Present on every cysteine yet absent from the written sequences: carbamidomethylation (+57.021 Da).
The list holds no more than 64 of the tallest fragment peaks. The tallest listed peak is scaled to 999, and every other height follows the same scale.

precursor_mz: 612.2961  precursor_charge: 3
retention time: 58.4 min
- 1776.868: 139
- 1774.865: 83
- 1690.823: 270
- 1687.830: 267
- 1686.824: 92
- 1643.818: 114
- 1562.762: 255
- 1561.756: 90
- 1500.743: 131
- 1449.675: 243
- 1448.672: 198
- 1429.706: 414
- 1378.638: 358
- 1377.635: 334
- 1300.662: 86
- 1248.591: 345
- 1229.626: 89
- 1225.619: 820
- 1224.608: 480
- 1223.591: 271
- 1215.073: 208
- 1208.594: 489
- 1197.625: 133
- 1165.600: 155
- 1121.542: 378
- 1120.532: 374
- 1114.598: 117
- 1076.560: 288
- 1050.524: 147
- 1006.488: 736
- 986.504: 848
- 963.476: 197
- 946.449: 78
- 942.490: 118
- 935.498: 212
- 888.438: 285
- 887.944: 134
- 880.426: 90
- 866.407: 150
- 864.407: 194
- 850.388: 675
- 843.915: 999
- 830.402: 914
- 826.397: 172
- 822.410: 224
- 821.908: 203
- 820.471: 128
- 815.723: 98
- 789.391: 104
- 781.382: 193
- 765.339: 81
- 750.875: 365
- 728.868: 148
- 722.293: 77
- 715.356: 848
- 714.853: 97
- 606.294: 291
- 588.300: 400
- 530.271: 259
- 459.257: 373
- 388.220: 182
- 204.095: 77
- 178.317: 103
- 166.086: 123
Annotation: 843.915 [c14++], 830.402 [c7], 986.504 [c8], 715.356 [c12++], 1006.488 [z8], 850.388 [z7], 1429.706 [c12], 588.300 [c5], 1121.542 [z9+H], 1120.532 [z9], 459.257 [c4], 750.875 [c13++], 1378.638 [z11+H], 1248.591 [z10], 1377.635 [z11], 606.294 [precursor-H2O+++], 1690.823 [z14+H], 1687.830 [y14-H2O], 1562.762 [z13+H], 1449.675 [z12+H], 1448.672 [z12], 781.382 [z13++], 388.220 [c3], 826.397 [b14-H2O++], 866.407 [y7], 1500.743 [c13], 166.086 [y1], 1114.598 [c9], 789.391 [y13++], 1686.824 [c14], 1561.756 [z13], 1229.626 [c10], 1300.662 [c11], 722.293 [z6]
Best match: EQLAEQNRKDAEAWF (confidence 0.99)
Modifications: none
Molecular formula: C80H119N23O27
Mass error: +1.0 ppm
Protein: Keratin, type I cytoskeletal 10 (KRT10, P13645)
Order not shown by the fragments: E1-Q2

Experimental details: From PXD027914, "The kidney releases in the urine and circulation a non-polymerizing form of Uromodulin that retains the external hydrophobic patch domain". This sample is of Homo sapiens origin. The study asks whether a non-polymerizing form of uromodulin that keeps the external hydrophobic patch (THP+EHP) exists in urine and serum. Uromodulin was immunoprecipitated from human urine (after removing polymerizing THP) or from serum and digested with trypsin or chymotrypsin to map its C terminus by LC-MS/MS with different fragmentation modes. Sample conditions: method: Orbitrap Fusion Lumos, chymotrypsin digest, EThcD. Proteins were proteolysed with chymotrypsin. These are EThcD spectra.